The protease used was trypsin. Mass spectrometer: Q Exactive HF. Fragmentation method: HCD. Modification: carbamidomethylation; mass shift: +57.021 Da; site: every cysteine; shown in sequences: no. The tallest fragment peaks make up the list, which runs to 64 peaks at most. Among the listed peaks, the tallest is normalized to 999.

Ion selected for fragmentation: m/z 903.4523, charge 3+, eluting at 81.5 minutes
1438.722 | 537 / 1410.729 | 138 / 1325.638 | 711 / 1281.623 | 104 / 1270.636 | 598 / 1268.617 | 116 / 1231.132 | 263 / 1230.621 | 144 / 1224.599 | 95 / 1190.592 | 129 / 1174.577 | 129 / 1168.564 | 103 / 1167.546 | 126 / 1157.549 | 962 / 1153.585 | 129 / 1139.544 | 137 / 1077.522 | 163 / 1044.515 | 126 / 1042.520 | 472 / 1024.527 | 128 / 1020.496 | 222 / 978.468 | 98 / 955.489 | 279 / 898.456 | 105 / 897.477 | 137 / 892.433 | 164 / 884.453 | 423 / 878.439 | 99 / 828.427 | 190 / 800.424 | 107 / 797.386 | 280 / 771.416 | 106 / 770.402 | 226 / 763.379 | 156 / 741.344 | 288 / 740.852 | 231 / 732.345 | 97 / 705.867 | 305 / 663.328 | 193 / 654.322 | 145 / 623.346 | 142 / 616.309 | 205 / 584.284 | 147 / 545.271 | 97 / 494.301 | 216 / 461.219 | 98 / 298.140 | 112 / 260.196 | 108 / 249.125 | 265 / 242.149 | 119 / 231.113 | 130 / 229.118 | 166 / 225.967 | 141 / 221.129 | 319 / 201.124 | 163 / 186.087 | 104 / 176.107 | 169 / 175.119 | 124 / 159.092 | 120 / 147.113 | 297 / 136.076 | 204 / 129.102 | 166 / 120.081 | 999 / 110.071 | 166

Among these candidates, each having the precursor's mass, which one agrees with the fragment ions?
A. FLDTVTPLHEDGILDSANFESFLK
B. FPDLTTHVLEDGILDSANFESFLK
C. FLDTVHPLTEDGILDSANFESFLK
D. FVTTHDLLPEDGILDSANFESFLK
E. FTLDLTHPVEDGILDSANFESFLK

E. b and y ion matches: 18 for A, 17 for B, 18 for C, 17 for D and 20 for E.

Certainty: 0.99
Fragment matches: 110.071 imm H, 120.081 imm F, 129.102 y1-18, 147.113 y1, 186.087 int(AN), 201.124 int(LD-28), 221.129 a2, 229.118 int(LD), 231.113 b2-18, 249.125 b2, 260.196 y2, 494.301 y4, 623.346 y5, 654.322 b12-18^2+, 663.328 b12^2+, 770.402 y6, 828.427 b7, 884.453 y7, 892.433 y16^2+, 955.489 y8, 1042.520 y9, 1139.544 y10-18, 1153.585 b10, 1157.549 y10, 1230.621 y22^2+, 1231.132 y22^2+ iso1, 1268.617 b11, 1270.636 y11, 1281.623 b23^2+, 1325.638 b12, 1410.729 a13, 1438.722 b13